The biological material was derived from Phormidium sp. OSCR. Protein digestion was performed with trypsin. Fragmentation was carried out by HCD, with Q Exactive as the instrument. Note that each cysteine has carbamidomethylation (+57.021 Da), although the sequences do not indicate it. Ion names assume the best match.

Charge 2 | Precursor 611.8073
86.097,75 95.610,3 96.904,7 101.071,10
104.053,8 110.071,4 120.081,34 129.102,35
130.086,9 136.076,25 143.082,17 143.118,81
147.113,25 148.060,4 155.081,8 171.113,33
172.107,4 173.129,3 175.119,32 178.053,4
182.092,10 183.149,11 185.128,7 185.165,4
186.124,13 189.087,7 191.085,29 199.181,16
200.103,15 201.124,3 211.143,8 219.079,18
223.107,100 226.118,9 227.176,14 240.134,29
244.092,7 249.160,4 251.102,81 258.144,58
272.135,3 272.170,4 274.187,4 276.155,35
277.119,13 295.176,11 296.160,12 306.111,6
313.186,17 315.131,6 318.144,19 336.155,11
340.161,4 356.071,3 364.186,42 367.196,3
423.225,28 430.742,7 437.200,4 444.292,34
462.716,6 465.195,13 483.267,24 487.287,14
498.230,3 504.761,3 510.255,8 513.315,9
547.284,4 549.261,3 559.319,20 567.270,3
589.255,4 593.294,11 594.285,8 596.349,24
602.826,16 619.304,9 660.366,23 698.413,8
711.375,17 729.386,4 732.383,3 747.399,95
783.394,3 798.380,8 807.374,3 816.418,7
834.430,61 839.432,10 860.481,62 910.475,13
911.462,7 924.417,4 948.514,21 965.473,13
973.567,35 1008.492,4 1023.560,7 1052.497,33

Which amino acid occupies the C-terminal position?
Arginine (R)

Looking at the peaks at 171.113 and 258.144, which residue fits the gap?
The observed gap, 87.031, agrees with the residue mass of serine (S), 87.032.

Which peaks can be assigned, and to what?
y1 +R (175.119) | y2 +V (274.187) | y4 +GL (444.292) | y5 +D (559.319) | y6 +T (660.366) | y7 +S (747.399) | y8 +S (834.430) | y9 +M (965.473) | y10 +S (1052.497) | b2 +AV (171.113) | b3 +S (258.144) | y7-H2O (729.386) | y8-H2O (816.418) | b3-H2O (240.134) | a2 (143.118) | int SMS (306.111) | imm(L/I) (86.097) | imm(M) (104.053)

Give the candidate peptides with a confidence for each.
- AVSMSSTDGLVR	0.99